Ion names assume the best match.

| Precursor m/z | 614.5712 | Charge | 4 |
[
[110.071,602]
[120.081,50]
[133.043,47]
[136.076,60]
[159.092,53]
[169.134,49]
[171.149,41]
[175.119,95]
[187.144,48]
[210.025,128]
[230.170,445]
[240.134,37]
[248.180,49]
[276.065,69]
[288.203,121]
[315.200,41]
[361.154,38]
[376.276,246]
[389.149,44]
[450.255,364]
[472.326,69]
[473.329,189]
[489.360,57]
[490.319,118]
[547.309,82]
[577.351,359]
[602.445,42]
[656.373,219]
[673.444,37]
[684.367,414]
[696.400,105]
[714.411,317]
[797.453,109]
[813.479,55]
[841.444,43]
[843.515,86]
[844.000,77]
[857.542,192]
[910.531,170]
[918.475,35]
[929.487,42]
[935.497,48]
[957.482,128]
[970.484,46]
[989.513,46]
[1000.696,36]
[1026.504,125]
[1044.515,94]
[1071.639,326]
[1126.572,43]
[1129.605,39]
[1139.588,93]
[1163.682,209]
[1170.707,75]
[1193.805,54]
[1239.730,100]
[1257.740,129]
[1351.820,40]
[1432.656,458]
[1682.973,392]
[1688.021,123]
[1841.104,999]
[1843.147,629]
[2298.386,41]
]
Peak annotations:
  376.28 y1
  490.32 y2
  577.35 y3
  714.41 y4
  813.48 y5
  910.53 y6
  450.26 b2
  547.31 b3
  684.37 b4
  797.45 b5
  957.48 b6
  1044.52 b7
  1432.66 b10
  696.40 y4-H2O
  1026.50 b7-H2O
  1139.59 b8-H2O
  656.37 a4
  929.49 a6
  276.07 C[+57.0215]D internal
  361.15 LC[+57.0215]S internal
  389.15 IC[+57.0215]D internal
  110.07 imm H
  133.04 imm C(cam)
  136.08 imm Y
  230.17 tag ion
Rank 1: [+229.1629]-GYPHLC[+57.0215]SIC[+57.0215]DLPVHSNK[+229.1629] (high, 99%)
Mods: a TMT 6/10/11-plex tag on the N-terminus, carbamidomethylation on C6, carbamidomethylation on C9 and a TMT 6/10/11-plex tag on K17
Formula: C102[13C]8H173N27[15N]2O30S2
Precursor mass error: +0.1 ppm
Explained intensity: 49%
Backbone bonds with an ion: 13 of 16
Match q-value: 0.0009
Species: Homo sapiens
Observed mass: 2454.256 Da

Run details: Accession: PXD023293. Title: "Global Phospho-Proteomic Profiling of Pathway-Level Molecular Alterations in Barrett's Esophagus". This one is from Homo sapiens. Recorded for this sample: material: esophageal biopsy; multiplexed: Barrett's esophagus, paired adjacent normal and non-Barrett's control biopsies. Enzymatic digestion was performed using trypsin. The experiment used Q Exactive HF-X as its mass spectrometer. Multiply charged fragments may be listed at their singly charged m/z, since the data were charge-deconvoluted.